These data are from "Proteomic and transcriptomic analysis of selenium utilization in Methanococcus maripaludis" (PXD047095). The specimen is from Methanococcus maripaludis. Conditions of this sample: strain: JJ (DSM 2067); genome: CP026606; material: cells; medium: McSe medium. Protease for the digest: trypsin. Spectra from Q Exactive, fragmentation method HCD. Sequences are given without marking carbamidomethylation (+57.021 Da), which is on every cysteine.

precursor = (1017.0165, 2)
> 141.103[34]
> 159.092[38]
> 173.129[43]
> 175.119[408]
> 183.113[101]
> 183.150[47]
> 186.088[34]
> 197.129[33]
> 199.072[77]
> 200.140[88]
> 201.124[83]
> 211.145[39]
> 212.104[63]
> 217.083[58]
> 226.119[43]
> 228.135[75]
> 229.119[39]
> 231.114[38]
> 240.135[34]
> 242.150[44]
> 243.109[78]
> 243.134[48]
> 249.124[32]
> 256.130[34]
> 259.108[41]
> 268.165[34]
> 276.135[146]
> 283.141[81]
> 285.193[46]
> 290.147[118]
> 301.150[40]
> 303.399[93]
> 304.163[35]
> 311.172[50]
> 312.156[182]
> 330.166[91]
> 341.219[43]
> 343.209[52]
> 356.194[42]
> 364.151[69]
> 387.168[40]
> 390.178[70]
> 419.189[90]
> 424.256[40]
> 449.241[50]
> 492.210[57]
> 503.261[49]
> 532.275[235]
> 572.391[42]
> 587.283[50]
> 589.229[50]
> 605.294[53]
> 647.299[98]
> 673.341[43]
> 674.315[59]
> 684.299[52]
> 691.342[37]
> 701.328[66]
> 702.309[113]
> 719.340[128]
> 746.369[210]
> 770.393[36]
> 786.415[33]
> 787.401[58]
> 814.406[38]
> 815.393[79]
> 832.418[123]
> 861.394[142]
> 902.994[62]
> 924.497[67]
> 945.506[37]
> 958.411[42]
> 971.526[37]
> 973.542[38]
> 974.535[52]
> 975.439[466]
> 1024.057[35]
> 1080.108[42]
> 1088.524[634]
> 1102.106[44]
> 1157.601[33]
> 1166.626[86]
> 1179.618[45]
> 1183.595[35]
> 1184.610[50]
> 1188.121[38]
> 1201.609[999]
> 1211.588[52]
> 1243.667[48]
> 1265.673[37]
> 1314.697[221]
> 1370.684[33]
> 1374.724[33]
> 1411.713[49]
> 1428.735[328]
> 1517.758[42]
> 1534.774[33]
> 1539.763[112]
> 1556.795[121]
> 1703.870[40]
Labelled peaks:
175.12,y1 +R
290.15,y2 +D
419.19,y3 +E
532.28,y4 +L
647.30,y5 +D
746.37,y6 +V
861.39,y7 +D
975.44,y8 +N
1088.52,y9 +L
1201.61,y10 +L
1314.70,y11 +I
1428.74,y12 +N
1556.80,y13 +Q
1703.87,y14 +F
201.12,b2 +IS
330.17,b3 +E
605.29,b5 +FQ
719.34,b6 +N
832.42,b7 +I
945.51,b8 +L
958.41,y8-NH3
1183.60,y10-H2O
1411.71,y12-NH3
1539.76,y13-NH3
770.39,y13-NH3++
183.11,b2-H2O
312.16,b3-H2O
587.28,b5-H2O
701.33,b6-H2O
702.31,b6-NH3
814.41,b7-H2O
815.39,b7-NH3
173.13,a2
691.34,a6
199.07,internal SE-H2O
200.14,internal NI-CO
217.08,internal SE
228.14,internal NI
229.12,internal DL
243.11,internal QN
243.13,internal LE
276.14,internal FQ
341.22,internal NIL
356.19,internal QNI
364.15,internal SEF
390.18,internal FQN
492.21,internal SEFQ
503.26,internal FQNI
Plausible peptides:
1) ISEFQNILLNDVDLEDR (prob. 0.99)
Molecular formula: C88H141N23O32
Bond coverage: 15 of 16
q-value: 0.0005
Taxon: Methanococcus maripaludis
Neutral mass: 2032.018 Da